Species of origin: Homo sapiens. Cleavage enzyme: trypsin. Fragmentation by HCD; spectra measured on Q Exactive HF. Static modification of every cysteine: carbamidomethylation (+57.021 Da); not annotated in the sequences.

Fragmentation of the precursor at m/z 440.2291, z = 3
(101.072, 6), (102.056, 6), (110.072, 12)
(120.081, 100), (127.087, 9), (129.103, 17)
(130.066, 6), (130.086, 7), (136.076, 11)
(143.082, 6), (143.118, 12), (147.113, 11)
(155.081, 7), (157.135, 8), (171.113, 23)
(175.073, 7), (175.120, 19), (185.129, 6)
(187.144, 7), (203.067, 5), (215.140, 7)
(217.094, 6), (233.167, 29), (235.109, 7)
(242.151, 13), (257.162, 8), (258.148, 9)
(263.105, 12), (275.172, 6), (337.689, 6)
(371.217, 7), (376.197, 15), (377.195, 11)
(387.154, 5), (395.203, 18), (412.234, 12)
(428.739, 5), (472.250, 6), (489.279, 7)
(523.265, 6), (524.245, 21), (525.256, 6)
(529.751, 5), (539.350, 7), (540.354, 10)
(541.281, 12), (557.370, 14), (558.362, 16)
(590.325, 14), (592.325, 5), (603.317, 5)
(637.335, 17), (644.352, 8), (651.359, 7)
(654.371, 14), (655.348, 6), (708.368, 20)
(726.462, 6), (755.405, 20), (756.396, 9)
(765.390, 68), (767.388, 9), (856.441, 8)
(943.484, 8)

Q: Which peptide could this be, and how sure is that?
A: LFDSTTLEHQK
Estimated probability: 99%

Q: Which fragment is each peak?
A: y1 147.113; y2 275.172; y3 412.234; y4 541.281; y6 755.405; y7 856.441; y8 943.484; y8^2+ 472.250; y9^2+ 529.751; y1-H2O 129.103; y1-NH3 130.086; y2-H2O 257.162; y2-NH3 258.148; y3-NH3 395.203; y4-H2O 523.265; y4-NH3 524.245; y5-NH3 637.335; a2 233.167; immonium Q 101.072; immonium E 102.056; immonium H 110.072; immonium F 120.081

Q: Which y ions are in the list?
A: y1, y2, y3, y4, y6, y7, y8 and y9.

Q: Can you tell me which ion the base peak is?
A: m/z 120.081 corresponds to immonium F, i.e. the immonium ion of phenylalanine.